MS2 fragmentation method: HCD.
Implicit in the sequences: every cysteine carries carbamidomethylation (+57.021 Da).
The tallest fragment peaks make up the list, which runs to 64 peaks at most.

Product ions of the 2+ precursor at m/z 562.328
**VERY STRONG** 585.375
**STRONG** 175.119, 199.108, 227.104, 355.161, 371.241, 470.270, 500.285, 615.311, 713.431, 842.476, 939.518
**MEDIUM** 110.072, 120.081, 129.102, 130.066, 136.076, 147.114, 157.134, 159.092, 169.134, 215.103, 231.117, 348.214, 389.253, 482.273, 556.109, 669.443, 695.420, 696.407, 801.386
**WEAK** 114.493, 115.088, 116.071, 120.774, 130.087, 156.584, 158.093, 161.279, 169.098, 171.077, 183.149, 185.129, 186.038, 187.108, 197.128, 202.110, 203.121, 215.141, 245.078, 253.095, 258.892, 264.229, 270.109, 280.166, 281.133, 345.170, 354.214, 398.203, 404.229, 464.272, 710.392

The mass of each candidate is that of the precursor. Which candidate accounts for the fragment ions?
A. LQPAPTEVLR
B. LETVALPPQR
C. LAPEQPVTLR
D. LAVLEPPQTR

C
Matched b and y ions by option: 1 for A, 1 for B, 8 for C and 5 for D.

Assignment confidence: near certain, 99%
Peak annotations: 175.119 (y1) | 389.253 (y3) | 585.375 (y5) | 713.431 (y6) | 842.476 (y7) | 939.518 (y8) | 470.270 (y8^2+) | 185.129 (b2) | 158.093 (y1-17) | 371.241 (y3-18) | 695.420 (y6-18) | 696.407 (y6-17) | 348.214 (y6-18^2+) | 157.134 (a2) | 169.098 (internal-AP) | 169.134 (internal-PV-28) | 197.128 (internal-PV) | 199.108 (internal-PE-28) | 215.141 (internal-TL) | 227.104 (internal-PE) | 355.161 (internal-PEQ)